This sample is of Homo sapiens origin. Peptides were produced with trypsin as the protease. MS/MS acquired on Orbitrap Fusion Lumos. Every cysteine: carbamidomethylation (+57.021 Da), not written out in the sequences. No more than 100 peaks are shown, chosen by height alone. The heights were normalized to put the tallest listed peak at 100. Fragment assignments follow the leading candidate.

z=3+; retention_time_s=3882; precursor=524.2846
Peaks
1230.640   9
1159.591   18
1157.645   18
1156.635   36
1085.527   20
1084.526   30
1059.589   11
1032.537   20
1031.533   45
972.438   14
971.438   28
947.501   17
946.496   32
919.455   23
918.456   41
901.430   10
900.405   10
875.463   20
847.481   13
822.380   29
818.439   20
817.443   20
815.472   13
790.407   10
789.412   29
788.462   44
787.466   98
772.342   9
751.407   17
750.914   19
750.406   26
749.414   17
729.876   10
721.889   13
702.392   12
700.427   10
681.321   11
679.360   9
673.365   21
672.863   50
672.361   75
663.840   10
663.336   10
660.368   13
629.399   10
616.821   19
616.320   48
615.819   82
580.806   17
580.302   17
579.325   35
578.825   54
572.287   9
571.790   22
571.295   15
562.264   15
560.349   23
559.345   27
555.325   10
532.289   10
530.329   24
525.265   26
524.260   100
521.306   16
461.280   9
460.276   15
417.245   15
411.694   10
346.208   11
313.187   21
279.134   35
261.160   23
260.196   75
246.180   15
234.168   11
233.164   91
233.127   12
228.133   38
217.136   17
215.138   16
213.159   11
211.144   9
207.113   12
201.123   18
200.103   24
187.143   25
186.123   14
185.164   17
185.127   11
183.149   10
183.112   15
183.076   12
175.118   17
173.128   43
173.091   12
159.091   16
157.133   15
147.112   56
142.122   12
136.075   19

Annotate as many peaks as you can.
147.112 y1 | 260.196 y2 | 660.368 y5 | 789.412 y6 | 918.456 y7 | 1031.533 y8 | 1159.591 y9 | 580.302 y9++ | 1230.640 y10 | 615.819 y10++ | 672.361 y11++ | 721.889 y12++ | 750.406 y13++ | 228.133 b3 | 901.430 y7-NH3 | 571.295 y9-H2O++ | 571.790 y9-NH3++ | 663.840 y11-NH3++ | 313.187 internal LAQ | 572.287 y9-NH3++ M+1 | 580.806 y9++ M+1 | 616.320 y10++ M+1 | 616.821 y10++ M+2 | 672.863 y11++ M+1 | 673.365 y11++ M+2 | 750.914 y13++ M+1 | 919.455 y7 M+1 | 1032.537 y8 M+1

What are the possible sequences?
AGVLAQLEEERDLK
How sure: 99%
Other possibilities: none in contention
Further peaks fit a co-eluting peptide: LTSNPLASHDYILK (3+, m/z 524.62): 215.138 b2 | 875.463 y7 | 946.496 y8 | 1059.589 y9 | 1156.635 y10